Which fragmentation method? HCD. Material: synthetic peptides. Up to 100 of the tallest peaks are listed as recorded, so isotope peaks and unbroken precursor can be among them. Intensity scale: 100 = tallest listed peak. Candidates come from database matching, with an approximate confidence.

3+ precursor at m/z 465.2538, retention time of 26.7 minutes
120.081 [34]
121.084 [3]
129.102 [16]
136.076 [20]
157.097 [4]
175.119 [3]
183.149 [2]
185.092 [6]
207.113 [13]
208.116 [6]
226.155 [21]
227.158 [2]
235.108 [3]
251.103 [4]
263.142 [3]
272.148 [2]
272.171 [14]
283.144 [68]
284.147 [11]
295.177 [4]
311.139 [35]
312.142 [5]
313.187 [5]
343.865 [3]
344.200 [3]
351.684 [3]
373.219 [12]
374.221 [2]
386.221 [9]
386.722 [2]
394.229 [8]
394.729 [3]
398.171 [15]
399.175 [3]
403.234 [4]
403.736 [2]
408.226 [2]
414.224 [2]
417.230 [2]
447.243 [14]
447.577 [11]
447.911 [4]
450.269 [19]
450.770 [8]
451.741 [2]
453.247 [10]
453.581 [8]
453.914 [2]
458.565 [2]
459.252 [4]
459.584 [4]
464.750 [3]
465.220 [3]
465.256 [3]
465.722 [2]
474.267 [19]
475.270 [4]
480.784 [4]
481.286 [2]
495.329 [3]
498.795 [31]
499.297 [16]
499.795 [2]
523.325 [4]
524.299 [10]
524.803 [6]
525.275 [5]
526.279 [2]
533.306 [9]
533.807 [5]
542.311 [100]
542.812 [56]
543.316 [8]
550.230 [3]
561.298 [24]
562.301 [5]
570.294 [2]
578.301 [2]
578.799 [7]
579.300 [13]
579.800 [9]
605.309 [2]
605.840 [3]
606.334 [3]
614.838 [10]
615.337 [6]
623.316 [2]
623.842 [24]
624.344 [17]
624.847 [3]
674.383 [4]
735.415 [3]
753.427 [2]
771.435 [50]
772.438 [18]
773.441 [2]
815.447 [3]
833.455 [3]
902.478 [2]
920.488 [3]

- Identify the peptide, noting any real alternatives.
  FYSPKPLSTTPR
Reliability: very strong, 99%
Other candidates: none

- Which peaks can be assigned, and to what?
  F immonium 120.081, F immonium M+1 121.084, Y immonium 136.076, SP-28 internal 157.097, y1 175.119, SP internal 185.092, PK internal 226.155, PK internal M+1 227.158, YS internal 251.103, y5-18^2+ 272.148, y2 272.171, a2 283.144, a2 M+1 284.147, SPK-18 internal 295.177, b2 311.139, b2 M+1 312.142, SPK internal 313.187, b6-18^2+ 351.684, y3 373.219, y3 M+1 374.221, y7^2+ 386.221, y7^2+ M+1 386.722, b3 398.171, b3 M+1 399.175, b7-18^2+ 408.226, b7^2+ 417.230, y8^2+ 450.269, y8^2+ M+1 450.770, b8-18^2+ 451.741, precursor-18^3+ 459.252, precursor-18^3+ M+1 459.584, precursor^3+ 465.256, y4 474.267, y4 M+1 475.270, y9^2+ 498.795, y9^2+ M+1 499.297, y9^2+ M+2 499.795, PKPLS internal 523.325, y10-18^2+ 533.306, y10-18^2+ M+1 533.807, y10^2+ 542.311, y10^2+ M+1 542.812, y10^2+ M+2 543.316, y5 561.298, y5 M+1 562.301, b5-18 605.309, y11-18^2+ 614.838, y11-18^2+ M+1 615.337, b5 623.316, y11^2+ 623.842, y11^2+ M+1 624.344, y11^2+ M+2 624.847, y6 674.383, y7-18 753.427, y7 771.435, y7 M+1 772.438, y7 M+2 773.441, b7-18 815.447, b7 833.455, b8-18 902.478, b8 920.488

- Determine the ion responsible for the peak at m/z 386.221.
  The ion observed at m/z 386.221 is y7^2+. It represents the last 7 residues (PLSTTPR), charge 2+.

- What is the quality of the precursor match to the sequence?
  Calc. m/z 465.2540, error -0.4 ppm.

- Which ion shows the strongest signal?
  m/z 542.311 is due to y10^2+, that is, the last 10 residues (SPKPLSTTPR), charge 2+.

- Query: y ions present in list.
  y1, y2, y3, y4, y5, y6, y7, y8, y9, y10 and y11.